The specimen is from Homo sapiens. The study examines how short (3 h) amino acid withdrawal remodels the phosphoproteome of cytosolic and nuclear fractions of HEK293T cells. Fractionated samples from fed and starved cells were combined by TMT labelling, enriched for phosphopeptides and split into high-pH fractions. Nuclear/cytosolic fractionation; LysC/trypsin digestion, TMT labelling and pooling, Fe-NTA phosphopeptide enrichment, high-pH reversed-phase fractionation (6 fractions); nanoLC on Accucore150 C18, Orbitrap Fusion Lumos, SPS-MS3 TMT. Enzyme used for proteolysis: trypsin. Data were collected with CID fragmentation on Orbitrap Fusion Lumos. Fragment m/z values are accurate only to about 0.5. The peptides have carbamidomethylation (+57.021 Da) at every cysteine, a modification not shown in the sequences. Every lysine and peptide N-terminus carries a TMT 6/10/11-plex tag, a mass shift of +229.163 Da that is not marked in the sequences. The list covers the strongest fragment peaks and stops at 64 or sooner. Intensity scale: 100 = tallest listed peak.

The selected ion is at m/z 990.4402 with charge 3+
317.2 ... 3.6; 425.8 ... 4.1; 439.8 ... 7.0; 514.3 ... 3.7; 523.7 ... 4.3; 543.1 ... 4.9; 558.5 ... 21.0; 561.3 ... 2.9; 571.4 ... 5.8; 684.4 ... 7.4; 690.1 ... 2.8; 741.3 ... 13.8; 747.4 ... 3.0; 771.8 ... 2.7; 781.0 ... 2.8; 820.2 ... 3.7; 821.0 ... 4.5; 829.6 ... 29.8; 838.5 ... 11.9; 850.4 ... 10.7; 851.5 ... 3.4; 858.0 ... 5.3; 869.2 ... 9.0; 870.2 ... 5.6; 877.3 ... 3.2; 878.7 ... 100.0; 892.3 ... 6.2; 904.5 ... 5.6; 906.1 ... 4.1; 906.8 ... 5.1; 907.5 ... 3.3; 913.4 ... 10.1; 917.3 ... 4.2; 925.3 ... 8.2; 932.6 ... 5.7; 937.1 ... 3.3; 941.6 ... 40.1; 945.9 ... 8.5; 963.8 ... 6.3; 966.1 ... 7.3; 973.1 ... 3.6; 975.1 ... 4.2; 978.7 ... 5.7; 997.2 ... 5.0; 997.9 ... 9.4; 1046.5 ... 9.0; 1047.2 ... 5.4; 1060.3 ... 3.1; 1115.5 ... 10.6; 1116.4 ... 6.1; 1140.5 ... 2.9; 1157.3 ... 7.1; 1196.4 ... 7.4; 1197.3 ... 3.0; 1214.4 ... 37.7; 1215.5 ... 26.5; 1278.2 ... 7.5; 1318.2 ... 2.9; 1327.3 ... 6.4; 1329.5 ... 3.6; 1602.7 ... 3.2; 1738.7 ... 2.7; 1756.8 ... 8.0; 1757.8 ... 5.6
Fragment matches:
ion	m/z
y3 +AAR	317.2
y5 +ED	561.3
y6 +E	690.1
y10	1060.3
y11 +P	1157.3
y12 +G	1214.4
y13 +D	1329.5
y16 +GSE	1602.7
y18 +PG	1756.8
y20²⁺ +AS[Phospho]	997.9
b4	514.3
b5 +G	571.4
b6 +L	684.4
b7 +G	741.3
b8²⁺ +H	439.8
b16²⁺	821.0
b26²⁺	1327.3
y19-H3PO4²⁺	913.4
b11-H3PO4²⁺	558.5
b15-H2O²⁺	747.4
b16-H3PO4²⁺	771.8
b17-H3PO4²⁺	829.6
b26-H3PO4²⁺	1278.2
a8	850.4
b17²⁺ or y18²⁺	878.7
b10 or y21²⁺	1046.5
y12+i	1215.5
y18+i	1757.8
Call: AAAAGLGHPAS[Phospho]PGGSEDGPPGSEEEDAAR
Match confidence: 98%
Mods: phosphorylation on S11; Monoisotopic mass: 2968.3039 Da; Matched intensity: 61%; Bonds covered: 15 of 28; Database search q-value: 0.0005; From protein: AT-rich interactive domain-containing protein 3A (ARID3A, Q99856); Protein positions: 67-95; Species: Homo sapiens